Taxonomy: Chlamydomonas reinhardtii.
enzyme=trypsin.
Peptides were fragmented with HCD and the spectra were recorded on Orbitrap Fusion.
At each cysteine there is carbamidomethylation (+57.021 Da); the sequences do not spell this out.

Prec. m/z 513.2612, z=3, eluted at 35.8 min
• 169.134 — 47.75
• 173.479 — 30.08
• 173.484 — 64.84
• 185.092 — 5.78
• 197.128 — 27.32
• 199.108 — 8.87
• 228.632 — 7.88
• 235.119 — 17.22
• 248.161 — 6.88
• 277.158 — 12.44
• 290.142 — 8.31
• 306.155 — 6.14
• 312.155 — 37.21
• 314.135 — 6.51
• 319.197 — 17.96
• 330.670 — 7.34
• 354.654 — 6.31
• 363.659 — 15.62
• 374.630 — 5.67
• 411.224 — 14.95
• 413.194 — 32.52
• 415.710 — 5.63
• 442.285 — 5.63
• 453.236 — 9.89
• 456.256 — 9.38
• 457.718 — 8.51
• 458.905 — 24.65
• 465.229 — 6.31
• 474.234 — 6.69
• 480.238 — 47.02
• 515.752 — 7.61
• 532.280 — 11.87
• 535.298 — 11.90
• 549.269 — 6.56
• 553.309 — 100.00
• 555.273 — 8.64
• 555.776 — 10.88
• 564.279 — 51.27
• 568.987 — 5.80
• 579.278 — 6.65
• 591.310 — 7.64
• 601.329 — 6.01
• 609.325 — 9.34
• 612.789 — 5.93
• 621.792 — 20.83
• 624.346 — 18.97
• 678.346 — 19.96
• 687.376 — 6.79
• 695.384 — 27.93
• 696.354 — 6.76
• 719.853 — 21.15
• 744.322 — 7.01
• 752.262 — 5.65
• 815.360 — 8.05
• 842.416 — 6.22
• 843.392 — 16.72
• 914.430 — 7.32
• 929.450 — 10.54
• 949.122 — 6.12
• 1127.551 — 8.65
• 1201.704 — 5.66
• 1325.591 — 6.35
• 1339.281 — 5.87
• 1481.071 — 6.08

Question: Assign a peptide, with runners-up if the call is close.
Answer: VPVDPTSM[+15.9949]AAPHATK (99%)

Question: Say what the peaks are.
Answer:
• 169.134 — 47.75 a2
• 173.479 — 30.08 ?
• 173.484 — 64.84 ?
• 185.092 — 5.78 ?
• 197.128 — 27.32 b2
• 199.108 — 8.87 internal PT
• 228.632 — 7.88 y4++
• 235.119 — 17.22 internal PH
• 248.161 — 6.88 y2
• 277.158 — 12.44 y5++
• 290.142 — 8.31 ?
• 306.155 — 6.14 internal APH
• 312.155 — 37.21 internal PVD
• 314.135 — 6.51 internal DPT
• 319.197 — 17.96 y3
• 330.670 — 7.34 ?
• 354.654 — 6.31 ?
• 363.659 — 15.62 ?
• 374.630 — 5.67 ?
• 411.224 — 14.95 b4
• 413.194 — 32.52 ?
• 415.710 — 5.63 ?
• 442.285 — 5.63 ?
• 453.236 — 9.89 ?
• 456.256 — 9.38 y4
• 457.718 — 8.51 ?
• 458.905 — 24.65 ?
• 465.229 — 6.31 y9++
• 474.234 — 6.69 ?
• 480.238 — 47.02 y14+++
• 515.752 — 7.61 y10++
• 532.280 — 11.87 y11-CH4SO++
• 535.298 — 11.90 y5-H2O
• 549.269 — 6.56 ?
• 553.309 — 100.00 y5
• 555.273 — 8.64 y11-H2O++
• 555.776 — 10.88 y11-H2O++ 13C
• 564.279 — 51.27 y11++
• 568.987 — 5.80 ?
• 579.278 — 6.65 ?
• 591.310 — 7.64 b6-H2O
• 601.329 — 6.01 ?
• 609.325 — 9.34 b6
• 612.789 — 5.93 y12-H2O++
• 621.792 — 20.83 y12++
• 624.346 — 18.97 y6
• 678.346 — 19.96 b7-H2O
• 687.376 — 6.79 ?
• 695.384 — 27.93 y7
• 696.354 — 6.76 b7
• 719.853 — 21.15 y14++
• 744.322 — 7.01 ?
• 752.262 — 5.65 ?
• 815.360 — 8.05 ?
• 842.416 — 6.22 y8
• 843.392 — 16.72 b8
• 914.430 — 7.32 b9
• 929.450 — 10.54 y9
• 949.122 — 6.12 ?
• 1127.551 — 8.65 y11
• 1201.704 — 5.66 ?
• 1325.591 — 6.35 ?
• 1339.281 — 5.87 ?
• 1481.071 — 6.08 ?